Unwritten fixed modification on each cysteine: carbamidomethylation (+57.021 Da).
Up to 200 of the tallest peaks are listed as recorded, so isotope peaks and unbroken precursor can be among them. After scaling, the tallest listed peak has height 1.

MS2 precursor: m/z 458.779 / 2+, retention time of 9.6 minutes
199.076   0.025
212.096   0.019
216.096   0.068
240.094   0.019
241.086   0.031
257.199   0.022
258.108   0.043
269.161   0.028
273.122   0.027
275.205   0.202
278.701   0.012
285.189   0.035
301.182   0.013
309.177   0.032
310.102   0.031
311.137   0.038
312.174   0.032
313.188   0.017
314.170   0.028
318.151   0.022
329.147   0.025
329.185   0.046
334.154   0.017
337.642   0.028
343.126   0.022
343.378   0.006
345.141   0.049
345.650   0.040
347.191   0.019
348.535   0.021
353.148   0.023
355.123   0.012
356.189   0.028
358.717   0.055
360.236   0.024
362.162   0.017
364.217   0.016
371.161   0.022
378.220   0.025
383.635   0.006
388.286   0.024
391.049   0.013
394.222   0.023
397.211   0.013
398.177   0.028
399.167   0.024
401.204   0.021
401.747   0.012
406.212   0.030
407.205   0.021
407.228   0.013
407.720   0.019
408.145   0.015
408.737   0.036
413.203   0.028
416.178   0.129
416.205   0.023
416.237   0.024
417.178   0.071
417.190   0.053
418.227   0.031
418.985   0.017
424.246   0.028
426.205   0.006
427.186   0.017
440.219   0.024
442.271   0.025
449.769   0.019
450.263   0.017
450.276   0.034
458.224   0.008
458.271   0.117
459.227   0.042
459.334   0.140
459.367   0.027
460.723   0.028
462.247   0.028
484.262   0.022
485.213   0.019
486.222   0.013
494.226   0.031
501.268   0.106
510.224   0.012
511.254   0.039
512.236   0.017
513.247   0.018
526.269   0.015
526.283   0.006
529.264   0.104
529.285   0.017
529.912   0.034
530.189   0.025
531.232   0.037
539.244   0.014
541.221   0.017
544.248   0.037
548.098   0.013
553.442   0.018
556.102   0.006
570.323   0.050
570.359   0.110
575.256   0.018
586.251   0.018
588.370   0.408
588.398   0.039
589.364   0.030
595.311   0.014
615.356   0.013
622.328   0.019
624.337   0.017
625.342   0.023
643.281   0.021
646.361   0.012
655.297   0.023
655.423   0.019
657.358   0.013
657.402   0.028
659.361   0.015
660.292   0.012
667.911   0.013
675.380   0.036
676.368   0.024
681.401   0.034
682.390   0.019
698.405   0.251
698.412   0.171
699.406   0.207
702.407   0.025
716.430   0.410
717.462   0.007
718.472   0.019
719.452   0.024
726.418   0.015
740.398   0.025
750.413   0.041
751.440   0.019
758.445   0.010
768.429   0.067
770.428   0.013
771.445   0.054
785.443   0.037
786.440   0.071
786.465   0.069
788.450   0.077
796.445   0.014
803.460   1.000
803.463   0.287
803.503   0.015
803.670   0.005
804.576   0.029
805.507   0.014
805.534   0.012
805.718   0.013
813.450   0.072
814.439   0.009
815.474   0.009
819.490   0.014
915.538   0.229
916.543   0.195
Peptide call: LSQEAIKK [95%]
Mods: none; Matched intensity: 36%; Cleavages seen: 6 of 7
Ions assigned: y2-H2O at 257.20, y2 at 275.21, a3 at 301.18, internal QEA-H2O at 311.14, internal EAI at 314.17, internal QEA at 329.15, b3 at 329.19, internal SQE at 345.14, y6 2+ at 358.72, y3 at 388.29, internal SQEA at 416.18, internal SQEA iso1 at 417.18, b4-H2O at 440.22, prec-H2O 2+ at 449.77, prec-NH3 2+ at 450.26, a5 at 501.27, b5-H2O at 511.25, b5-NH3 at 512.24, b5 at 529.26, y5-H2O at 570.36, y5 at 588.37, b6-H2O at 624.34, y6-H2O at 698.41, y6 at 716.43, b7 at 770.43, y7-H2O at 785.44, y7-NH3 at 786.44, y7 at 803.46, prec at 916.54

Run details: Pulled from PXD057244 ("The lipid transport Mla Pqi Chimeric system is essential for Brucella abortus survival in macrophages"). Sample: Brucella abortus. Proteolysis was carried out with trypsin. Acquired on timsTOF Pro.